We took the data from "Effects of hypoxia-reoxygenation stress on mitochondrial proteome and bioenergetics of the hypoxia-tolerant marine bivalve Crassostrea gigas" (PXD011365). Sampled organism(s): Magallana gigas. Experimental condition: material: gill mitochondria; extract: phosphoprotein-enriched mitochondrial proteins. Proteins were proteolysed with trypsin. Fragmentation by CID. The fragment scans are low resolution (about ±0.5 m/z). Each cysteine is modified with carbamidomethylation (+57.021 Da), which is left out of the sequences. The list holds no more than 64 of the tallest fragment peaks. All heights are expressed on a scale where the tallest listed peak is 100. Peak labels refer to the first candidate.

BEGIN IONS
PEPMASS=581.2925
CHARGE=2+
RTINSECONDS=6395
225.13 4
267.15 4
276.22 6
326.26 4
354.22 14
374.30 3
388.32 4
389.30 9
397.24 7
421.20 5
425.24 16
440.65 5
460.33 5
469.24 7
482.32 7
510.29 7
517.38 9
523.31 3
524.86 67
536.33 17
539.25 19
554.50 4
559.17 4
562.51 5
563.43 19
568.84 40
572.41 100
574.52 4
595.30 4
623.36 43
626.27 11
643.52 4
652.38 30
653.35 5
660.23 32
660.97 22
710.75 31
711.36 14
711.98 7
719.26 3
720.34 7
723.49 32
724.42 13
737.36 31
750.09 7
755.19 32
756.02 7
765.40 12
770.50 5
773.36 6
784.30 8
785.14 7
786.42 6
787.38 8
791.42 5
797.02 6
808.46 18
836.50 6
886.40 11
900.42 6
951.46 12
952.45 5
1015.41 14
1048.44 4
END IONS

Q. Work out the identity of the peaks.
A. y2 +EK 276.22, y3 +L 389.30, y4 +F 536.33, y5 +S 623.36, y6 +N 737.36, y7 +A 808.46, y8++ +E 469.24, b2 +[Gln->pyro-Glu]-QL 225.13, b3 +E 354.22, b4 +A 425.24, b5 +N 539.25, b6 +S 626.27, b7 +F 773.36, b8 +L 886.40, b9 +E 1015.41, y6-NH3 720.34, y7-NH3 791.42, a3 326.26, a4 397.24, prec-H2O++ 572.41

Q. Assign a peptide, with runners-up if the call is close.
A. [Gln->pyro-Glu]-QLEANSFLEK (99%)

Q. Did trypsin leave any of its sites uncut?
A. No.

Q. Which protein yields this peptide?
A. Proteasome subunit alpha type (A0A8W8I055), residues 172 to 181 (other genes whose proteins hold it: 2).

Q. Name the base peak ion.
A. For m/z 572.41, the assignment is prec-H2O++: the whole peptide after loss of water.

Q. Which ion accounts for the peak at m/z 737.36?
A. The peak at m/z 737.36 is assigned to y6, which represents the last 6 residues (NSFLEK), charge 1+.